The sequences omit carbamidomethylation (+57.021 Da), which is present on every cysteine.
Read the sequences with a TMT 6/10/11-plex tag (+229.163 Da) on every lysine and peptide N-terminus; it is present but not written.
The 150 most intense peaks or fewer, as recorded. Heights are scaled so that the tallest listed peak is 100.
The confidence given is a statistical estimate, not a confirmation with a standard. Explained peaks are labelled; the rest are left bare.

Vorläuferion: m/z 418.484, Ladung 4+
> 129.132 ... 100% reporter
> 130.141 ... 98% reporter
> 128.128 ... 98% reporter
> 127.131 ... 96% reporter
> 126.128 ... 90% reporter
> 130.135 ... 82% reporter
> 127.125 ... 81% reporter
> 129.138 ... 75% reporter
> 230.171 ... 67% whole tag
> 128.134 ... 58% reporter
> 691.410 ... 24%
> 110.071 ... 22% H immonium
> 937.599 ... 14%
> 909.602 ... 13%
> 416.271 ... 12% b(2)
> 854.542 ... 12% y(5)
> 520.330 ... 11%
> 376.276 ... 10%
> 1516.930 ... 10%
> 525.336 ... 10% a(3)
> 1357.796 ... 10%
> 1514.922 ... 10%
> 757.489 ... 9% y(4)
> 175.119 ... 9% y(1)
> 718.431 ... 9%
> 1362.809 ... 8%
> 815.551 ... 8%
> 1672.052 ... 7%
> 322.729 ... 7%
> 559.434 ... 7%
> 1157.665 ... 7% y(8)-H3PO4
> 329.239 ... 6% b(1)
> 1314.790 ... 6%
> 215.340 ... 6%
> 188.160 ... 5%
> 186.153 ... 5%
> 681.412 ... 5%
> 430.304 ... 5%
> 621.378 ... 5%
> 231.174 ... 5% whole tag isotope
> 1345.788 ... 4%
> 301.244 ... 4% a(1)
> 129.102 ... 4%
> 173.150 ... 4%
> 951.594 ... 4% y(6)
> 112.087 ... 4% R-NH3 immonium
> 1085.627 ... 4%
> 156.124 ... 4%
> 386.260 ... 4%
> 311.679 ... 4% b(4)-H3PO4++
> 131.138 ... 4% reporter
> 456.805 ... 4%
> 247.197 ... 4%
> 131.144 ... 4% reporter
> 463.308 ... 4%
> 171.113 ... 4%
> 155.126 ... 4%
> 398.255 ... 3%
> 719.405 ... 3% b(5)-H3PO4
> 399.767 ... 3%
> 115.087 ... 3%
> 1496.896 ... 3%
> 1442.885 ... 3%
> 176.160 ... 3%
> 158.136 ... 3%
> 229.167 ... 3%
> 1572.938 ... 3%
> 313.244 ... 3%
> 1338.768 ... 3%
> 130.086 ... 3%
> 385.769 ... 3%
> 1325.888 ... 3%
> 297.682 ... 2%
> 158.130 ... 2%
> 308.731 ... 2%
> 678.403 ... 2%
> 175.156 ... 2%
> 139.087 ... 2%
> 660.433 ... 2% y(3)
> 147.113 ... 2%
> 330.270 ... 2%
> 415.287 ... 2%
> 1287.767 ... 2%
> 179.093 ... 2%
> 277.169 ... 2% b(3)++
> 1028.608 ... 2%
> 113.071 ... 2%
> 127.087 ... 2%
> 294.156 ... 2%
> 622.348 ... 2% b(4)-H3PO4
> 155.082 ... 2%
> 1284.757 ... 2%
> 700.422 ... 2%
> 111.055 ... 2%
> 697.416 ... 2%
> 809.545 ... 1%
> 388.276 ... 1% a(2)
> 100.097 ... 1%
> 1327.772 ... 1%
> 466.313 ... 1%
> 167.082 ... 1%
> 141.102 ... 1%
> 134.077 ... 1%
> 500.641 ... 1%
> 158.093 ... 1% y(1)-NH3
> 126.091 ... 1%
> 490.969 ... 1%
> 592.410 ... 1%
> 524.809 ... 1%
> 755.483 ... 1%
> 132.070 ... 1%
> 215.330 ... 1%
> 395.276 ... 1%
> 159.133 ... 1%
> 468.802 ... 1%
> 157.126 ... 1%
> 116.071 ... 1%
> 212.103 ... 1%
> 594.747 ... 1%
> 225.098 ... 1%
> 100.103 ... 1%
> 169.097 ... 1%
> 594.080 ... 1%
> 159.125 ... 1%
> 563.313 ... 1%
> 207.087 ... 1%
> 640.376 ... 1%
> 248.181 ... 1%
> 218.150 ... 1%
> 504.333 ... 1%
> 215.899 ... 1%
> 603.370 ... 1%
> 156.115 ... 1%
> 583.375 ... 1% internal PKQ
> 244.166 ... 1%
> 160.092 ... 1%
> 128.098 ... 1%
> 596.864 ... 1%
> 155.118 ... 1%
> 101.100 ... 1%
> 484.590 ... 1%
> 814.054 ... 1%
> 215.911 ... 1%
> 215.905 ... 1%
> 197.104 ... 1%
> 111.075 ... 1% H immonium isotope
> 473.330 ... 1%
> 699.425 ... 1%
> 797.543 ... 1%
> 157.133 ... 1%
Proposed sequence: VSHS[+79.9663]PPPKQR
How sure: confident, 99%
Modified residues: phosphorylation on S4
Chemical formula: C65[13C]8H122N19[15N]2O21P
Share of listed intensity explained: 73%
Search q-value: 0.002
Protein: Serine/arginine repetitive matrix protein 1 (SRRM1, Q8IYB3)
Protein positions: 635-644
Organism: Homo sapiens

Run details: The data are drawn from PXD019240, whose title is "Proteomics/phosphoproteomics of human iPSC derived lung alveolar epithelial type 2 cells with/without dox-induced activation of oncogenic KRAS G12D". The specimen is from Homo sapiens. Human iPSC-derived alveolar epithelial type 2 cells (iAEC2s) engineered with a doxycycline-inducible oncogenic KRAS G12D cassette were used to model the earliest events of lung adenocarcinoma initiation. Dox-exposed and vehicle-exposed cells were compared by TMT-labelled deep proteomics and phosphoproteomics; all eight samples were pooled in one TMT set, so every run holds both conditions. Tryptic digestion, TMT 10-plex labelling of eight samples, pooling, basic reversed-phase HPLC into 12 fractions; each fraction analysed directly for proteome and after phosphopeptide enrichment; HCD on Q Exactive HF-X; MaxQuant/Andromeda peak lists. Sample conditions: strain: iPSC line with NKX2-1 GFP and SFTPC tdTomato reporters; material: iPSC-derived alveolar epithelial type 2 cells; genotype: doxycycline-inducible KRAS G12D in AAVS1; extract: phosphopeptide enrichment; tmt mix: doxycycline vs vehicle. The peptides result from digestion with trypsin. What were the spectra measured on? Q Exactive HF-X. Processing: isotope clusters collapsed and converted to charge 1; other peaks left as measured.